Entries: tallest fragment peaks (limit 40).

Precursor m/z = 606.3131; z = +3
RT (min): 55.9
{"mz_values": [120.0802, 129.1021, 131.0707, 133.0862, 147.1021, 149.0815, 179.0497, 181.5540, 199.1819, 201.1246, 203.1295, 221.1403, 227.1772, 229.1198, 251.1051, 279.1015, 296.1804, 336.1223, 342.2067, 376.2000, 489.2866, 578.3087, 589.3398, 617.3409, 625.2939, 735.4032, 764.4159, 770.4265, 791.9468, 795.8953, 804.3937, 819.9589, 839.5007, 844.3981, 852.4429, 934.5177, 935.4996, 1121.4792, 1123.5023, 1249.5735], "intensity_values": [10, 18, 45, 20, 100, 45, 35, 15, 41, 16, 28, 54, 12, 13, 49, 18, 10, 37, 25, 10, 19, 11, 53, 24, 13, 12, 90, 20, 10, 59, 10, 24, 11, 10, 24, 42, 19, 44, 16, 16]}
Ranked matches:
1. ILDIIKGEMSRPGEVC(+57.02)	90%
Monoisotopic mass: 1815.9223 Da | Intensity explained: 28% | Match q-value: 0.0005 | Protein's organism: Homo sapiens | Residues whose order the peaks leave open: G7-E14
Identified fragments:
y1: 179.0497
a2: 199.1819
b2: 227.1772
b3: 342.2067
y11++: 625.2939
b14++: 770.4265
y14++: 795.8953
b15++: 819.9589
y15++: 852.4429
y10: 1121.4792
y11: 1249.5735

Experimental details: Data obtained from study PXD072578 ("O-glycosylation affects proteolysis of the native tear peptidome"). The analysed material came from Homo sapiens. Sample details: material: tear fluid; extract: endogenous peptides (10 kDa filtrate). Data were acquired on peptides that had not been treated with a protease. Instrument used: Orbitrap Eclipse. Fragmentation used: HCD.